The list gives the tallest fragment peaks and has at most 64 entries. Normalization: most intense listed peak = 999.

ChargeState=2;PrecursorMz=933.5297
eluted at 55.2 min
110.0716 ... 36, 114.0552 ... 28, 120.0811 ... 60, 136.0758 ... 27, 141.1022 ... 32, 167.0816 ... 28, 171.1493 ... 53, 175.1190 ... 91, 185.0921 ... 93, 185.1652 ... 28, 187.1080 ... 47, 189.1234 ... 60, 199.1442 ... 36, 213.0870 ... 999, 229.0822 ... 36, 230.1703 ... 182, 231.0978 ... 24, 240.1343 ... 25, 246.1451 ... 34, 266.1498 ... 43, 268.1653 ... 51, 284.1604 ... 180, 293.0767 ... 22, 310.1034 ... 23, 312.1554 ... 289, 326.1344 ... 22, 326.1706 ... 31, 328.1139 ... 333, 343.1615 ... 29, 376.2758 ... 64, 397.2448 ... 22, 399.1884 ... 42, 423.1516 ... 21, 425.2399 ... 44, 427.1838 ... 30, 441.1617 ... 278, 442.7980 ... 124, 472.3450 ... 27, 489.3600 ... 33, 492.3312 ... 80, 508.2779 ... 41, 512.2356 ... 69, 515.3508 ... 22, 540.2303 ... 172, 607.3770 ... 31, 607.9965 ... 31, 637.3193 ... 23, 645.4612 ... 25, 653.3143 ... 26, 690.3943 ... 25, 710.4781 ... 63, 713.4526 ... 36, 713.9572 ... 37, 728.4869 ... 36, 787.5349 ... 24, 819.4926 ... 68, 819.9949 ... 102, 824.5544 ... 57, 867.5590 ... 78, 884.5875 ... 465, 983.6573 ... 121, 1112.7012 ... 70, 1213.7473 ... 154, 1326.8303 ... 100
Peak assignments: 175.1190: y1+ +R, 645.4612: y3+ +LK[TMT6plex], 787.5349: y5+ +AA, 884.5875: y6+ +P, 983.6573: y7+ +V, 492.3312: y7++, 1112.7012: y8+ +E, 1213.7473: y9+ +T, 607.3770: y9++, 1326.8303: y10+ +L, 713.4526: y11++ +V, 819.4926: y13++ +PD, 114.0552: b1+ +[Acetyl]-A, 229.0822: b2+ +D, 326.1344: b3+ +P, 441.1617: b4+ +D, 540.2303: b5+ +V, 653.3143: b6+ +L, 515.3508: y2-NH3+, 867.5590: y6-NH3+, 423.1516: b4-H2O+, 512.2356: a5+, 240.1343: int PAA, 268.1653: int VPA, 312.1554: int PDV, 326.1706: int EVP, 328.1139: int DPD, 425.2399: int PDVL, 427.1838: int DPDV, 710.4781: int PAALK[TMT6plex], 230.1703: tag ion, 713.9572: y11++ 13C, 819.9949: y13++ 13C
Best match: [Acetyl]-ADPDVLTEVPAALK[TMT6plex]R - firm
Modified residues: acetylation on the N-terminus and a TMT 6/10/11-plex tag on K14
Elemental formula: C80[13C]4H141N20[15N]O26
Theoretical neutral mass: 1865.0461 Da
Mass error: -0.7 ppm
Observed mass: 1865.045 Da

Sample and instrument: Sample species: Mus musculus. The sample: strain: C57BL/6 background; material: tibialis anterior muscle; health: mixed: healthy and Duchenne muscular dystrophy models; time: 80 weeks of age; multiplexed genotypes: wild type, mdx, mdx52 (3 mice each); fraction: IEF fraction 15. Proteins were subjected to digestion with trypsin. Instrument: Q Exactive; fragmentation: HCD.